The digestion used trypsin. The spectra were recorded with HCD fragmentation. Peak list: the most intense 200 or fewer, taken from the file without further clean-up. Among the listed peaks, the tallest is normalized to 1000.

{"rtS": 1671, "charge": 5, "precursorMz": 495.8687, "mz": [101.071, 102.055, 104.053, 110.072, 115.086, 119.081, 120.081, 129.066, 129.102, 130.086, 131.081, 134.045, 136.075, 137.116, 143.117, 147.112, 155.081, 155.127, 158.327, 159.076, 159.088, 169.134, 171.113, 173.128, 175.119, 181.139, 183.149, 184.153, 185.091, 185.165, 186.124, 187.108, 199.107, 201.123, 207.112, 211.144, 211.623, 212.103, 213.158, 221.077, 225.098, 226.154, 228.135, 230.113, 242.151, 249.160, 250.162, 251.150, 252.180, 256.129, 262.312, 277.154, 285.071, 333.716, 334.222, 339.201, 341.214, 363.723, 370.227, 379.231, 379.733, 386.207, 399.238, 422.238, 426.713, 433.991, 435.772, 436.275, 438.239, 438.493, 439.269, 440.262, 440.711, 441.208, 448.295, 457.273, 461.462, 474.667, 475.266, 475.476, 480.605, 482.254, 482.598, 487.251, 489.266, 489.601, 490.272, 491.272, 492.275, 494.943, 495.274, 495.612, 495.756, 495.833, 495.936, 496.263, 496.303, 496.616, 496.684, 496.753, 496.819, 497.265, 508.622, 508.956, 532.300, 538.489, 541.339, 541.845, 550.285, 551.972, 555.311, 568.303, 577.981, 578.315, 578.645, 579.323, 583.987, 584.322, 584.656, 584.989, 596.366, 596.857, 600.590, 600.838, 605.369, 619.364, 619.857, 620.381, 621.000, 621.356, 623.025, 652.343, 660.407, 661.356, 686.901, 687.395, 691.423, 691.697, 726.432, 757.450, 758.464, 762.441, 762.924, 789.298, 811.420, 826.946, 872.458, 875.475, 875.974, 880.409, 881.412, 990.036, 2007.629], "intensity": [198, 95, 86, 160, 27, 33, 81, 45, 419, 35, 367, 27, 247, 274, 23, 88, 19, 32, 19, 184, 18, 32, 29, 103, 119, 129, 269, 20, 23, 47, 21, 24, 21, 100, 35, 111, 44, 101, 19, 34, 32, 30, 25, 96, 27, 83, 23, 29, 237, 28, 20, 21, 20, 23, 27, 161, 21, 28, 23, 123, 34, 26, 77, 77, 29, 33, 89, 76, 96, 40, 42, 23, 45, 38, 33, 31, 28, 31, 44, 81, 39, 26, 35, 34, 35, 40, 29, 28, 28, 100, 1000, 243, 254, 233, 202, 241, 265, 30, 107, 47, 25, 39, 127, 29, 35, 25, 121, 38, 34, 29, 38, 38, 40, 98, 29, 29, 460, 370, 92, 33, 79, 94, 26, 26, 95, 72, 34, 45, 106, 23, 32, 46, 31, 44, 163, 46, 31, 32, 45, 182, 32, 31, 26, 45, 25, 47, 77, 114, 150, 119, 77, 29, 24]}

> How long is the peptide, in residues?
22 residues long.

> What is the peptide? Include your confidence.
SAPIQTQPEARPEAELPKKQEK
Certainty: almost certain, 99%

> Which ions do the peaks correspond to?
imm Q at 101.07, imm E at 102.06, y(1)-H2O at 129.10, y(1)-NH3 at 130.09, a(2) at 131.08, y(1) at 147.11, b(2) at 159.08, a(3) at 228.14, b(3) at 256.13, internal PIQ at 339.20, y(6)-H2O(2+) at 370.23, y(6)(2+) at 379.23, y(6)(2+)+i at 379.73, y(3)-H2O at 386.21, y(7)(2+) at 435.77, y(7)(2+)+i at 436.28, y(13)(3+) at 508.62, y(13)(3+)+i at 508.96, y(4) at 532.30, y(15)(3+) at 583.99, y(15)(3+)+i at 584.32, y(15)(3+)+2i at 584.66, y(15)(3+)+3i at 584.99, y(5) at 660.41, y(6) at 757.45, y(14)(2+) at 826.95, y(15)(2+) at 875.48, y(15)(2+)+i at 875.97, y(17)(2+) at 990.04

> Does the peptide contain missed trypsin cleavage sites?
Uncut after K18 and K19; total 2.

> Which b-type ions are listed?
b2 and b3.

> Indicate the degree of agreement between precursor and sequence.
Calculated m/z 495.8699 implies an error of -2.3 ppm.